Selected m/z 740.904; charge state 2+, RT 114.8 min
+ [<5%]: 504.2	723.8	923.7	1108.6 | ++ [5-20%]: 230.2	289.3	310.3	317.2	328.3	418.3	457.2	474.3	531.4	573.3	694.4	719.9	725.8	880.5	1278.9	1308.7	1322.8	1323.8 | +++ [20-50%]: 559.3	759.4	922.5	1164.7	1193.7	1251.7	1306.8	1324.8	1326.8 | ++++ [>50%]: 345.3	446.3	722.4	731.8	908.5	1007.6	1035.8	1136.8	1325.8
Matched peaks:
m/z 289.3: a1+
m/z 317.2: b1+
m/z 328.3: y3-NH3+
m/z 345.3: y3+
m/z 418.3: a2+
m/z 446.3: b2+
m/z 474.3: y4+
m/z 531.4: a3+
m/z 559.3: b3+
m/z 573.3: y5+
m/z 694.4: a4+
m/z 722.4: b4+
m/z 731.8: precursor-H2O++
m/z 759.4: y6+
m/z 880.5: a5+
m/z 908.5: b5+
m/z 922.5: y7+
m/z 1007.6: b6+
m/z 1035.8: y8+
m/z 1108.6: a7+
m/z 1136.8: b7+
m/z 1164.7: y9+
m/z 1193.7: b8+
m/z 1306.8: b9+
Best hit: [TMT6plex]-SELYWVEGIR, probability 99%
Formula: C66[13C]4H106N15[15N]O19
Matched intensity: 75%
Bonds covered: 9 of 9
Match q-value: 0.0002
Species: Paratrimastix pyriformis
Precursor neutral mass: 1479.793 Da

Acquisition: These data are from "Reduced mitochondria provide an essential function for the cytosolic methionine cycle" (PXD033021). Sampled organism(s): Paratrimastix pyriformis. Sample conditions: material: cells; tmt channels: differential centrifugation subcellular fractions (LOPIT). Digestion: trypsin. Mass spectrometer: Orbitrap Fusion. Fragmentation method: CID. Fragments were measured at unit resolution, so match them within 0.5 m/z.